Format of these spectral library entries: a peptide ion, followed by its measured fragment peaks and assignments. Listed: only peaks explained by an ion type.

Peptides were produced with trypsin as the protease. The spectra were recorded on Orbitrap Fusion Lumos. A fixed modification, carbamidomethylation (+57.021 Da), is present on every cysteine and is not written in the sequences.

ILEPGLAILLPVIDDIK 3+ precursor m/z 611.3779
mass=147.112, height=71 y1; mass=155.081, height=33 internal PG; mass=169.133, height=123 internal PV-CO; mass=183.148, height=24 internal LP-CO; mass=185.128, height=33 internal LA; mass=185.164, height=46 internal VI-CO; mass=197.128, height=161 internal PV; mass=199.180, height=200 a2; mass=211.144, height=27 internal LP; mass=213.159, height=26 internal VI
mass=215.138, height=24 internal LE-CO; mass=227.175, height=157 b2; mass=243.133, height=27 internal LE; mass=260.196, height=157 y2; mass=268.165, height=79 internal PGL; mass=298.211, height=38 internal LAI; mass=310.212, height=54 internal LPV; mass=339.202, height=213 internal PGLA; mass=344.144, height=69 internal IDD; mass=356.222, height=38 b3
mass=375.224, height=64 y3; mass=400.231, height=172 y7(2+); mass=425.237, height=60 internal PVID; mass=443.214, height=29 internal VIDD; mass=452.286, height=190 internal PGLAI; mass=490.250, height=106 y4; mass=510.293, height=21 b5; mass=540.267, height=343 internal PVIDD; mass=565.370, height=187 internal PGLAIL; mass=603.334, height=244 y5
mass=623.375, height=67 b6; mass=653.351, height=90 internal PVIDDI; mass=666.418, height=43 a7; mass=676.402, height=40 b7-H2O; mass=694.413, height=403 b7; mass=702.404, height=103 y6; mass=779.505, height=30 a8; mass=781.443, height=27 y7-H2O; mass=789.489, height=27 b8-H2O; mass=799.456, height=999 y7
mass=807.498, height=379 b8; mass=912.537, height=132 y8; mass=920.584, height=99 b9; mass=1025.625, height=122 y9
Match probability: 0.99

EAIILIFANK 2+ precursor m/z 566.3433
mass=120.080, height=333 imm(F); mass=129.102, height=357 y1-H2O; mass=130.086, height=73 y1-NH3; mass=147.113, height=185 y1; mass=157.133, height=175 internal AI-CO; mass=173.092, height=384 a2; mass=183.076, height=234 b2-H2O; mass=185.129, height=82 internal AI; mass=199.180, height=410 internal II-CO; mass=201.087, height=811 b2
mass=219.113, height=93 internal FA; mass=227.175, height=384 internal II; mass=243.145, height=52 y2-H2O; mass=244.130, height=133 y2-NH3; mass=261.156, height=531 y2; mass=296.161, height=216 b3-H2O; mass=298.212, height=72 internal AII; mass=314.171, height=392 b3; mass=315.168, height=75 y3-NH3; mass=332.194, height=534 y3
mass=333.156, height=82 internal FAN; mass=340.260, height=153 internal IIL; mass=374.244, height=97 internal LIF; mass=399.263, height=52 a4; mass=409.245, height=352 b4-H2O; mass=427.255, height=134 b4; mass=445.281, height=126 internal LIFA; mass=446.237, height=46 internal IFAN; mass=462.234, height=71 y4-NH3; mass=479.261, height=890 y4
mass=522.329, height=92 b5-H2O; mass=540.340, height=55 b5; mass=575.317, height=54 y5-NH3; mass=592.345, height=859 y5; mass=705.429, height=999 y6; mass=818.512, height=799 y7; mass=931.596, height=188 y8
Match probability: 0.99

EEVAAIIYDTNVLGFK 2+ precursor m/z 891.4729
mass=147.112, height=560 y1; mass=231.097, height=296 a2; mass=241.082, height=226 b2-H2O; mass=242.150, height=350 internal VAA; mass=259.093, height=675 b2; mass=300.157, height=208 internal EVA; mass=315.164, height=204 internal TNV; mass=340.151, height=469 b3-H2O; mass=351.204, height=320 y3; mass=358.164, height=349 b3
mass=411.187, height=298 b4-H2O; mass=429.195, height=190 b4; mass=430.196, height=199 internal DTNV; mass=464.288, height=404 y4; mass=500.235, height=341 b5; mass=778.443, height=351 y7; mass=893.461, height=493 y8; mass=1056.536, height=652 y9; mass=1169.618, height=999 y10; mass=1282.701, height=381 y11
mass=1353.737, height=205 y12
Match probability: 0.99